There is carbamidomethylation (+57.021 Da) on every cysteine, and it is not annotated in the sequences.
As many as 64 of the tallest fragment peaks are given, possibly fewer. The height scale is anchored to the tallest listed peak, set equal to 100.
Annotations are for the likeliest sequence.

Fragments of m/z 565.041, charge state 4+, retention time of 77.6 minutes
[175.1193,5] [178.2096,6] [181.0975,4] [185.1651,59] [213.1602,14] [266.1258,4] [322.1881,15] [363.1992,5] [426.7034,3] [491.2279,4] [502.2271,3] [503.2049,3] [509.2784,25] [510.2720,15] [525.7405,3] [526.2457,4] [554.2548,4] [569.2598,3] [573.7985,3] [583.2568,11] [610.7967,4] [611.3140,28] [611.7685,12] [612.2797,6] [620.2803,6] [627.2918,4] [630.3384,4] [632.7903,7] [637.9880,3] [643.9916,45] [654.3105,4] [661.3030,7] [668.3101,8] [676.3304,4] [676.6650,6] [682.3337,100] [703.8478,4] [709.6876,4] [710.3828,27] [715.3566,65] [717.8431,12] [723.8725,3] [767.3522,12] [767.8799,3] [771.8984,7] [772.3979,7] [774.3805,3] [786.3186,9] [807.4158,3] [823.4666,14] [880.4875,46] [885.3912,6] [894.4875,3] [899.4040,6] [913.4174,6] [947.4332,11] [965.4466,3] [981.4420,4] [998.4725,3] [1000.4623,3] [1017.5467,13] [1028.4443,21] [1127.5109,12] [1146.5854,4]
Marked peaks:
mz,ion
175.1193,y1 +R
363.1992,y3 +ST
510.2720,y4 +F
611.3140,y5 +T
710.3828,y6 +V
823.4666,y7 +L
880.4875,y8 +G
1017.5467,y9 +H
509.2784,y9²⁺
1146.5854,y10 +E
573.7985,y10²⁺
630.3384,y11²⁺ +L
771.8984,y14²⁺ +PGE
807.4158,y15²⁺ +A
643.9916,y17³⁺ +CR
682.3337,y18³⁺ +D
213.1602,b2 +IV
715.3566,b6
998.4725,b9 +PGE
717.8431,b13²⁺
774.3805,b14²⁺ +L
627.2918,b5-NH3
426.7034,b8-NH3²⁺
981.4420,b9-NH3
491.2279,b9-NH3²⁺
185.1651,a2
503.2049,internal-DCRA
772.3979,y14²⁺ 13C
Hits:
#1 IVDCRAPGELEHGLVTFSTR | 99%
PTMs: only the fixed ones
Explained intensity: 70%
Bonds covered: 14 of 19
Observed mass: 2256.135 Da

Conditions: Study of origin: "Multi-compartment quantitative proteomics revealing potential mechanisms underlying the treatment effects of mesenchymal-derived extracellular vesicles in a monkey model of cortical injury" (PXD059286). Organism(s): Macaca mulatta. Sample details: material: depleted plasma; health: cortical injury of primary motor cortex; time: 14 days after injury (before second infusion). The enzyme used for digestion was trypsin. The peptide ions were fragmented by HCD; the mass spectrometer was Orbitrap Fusion Lumos.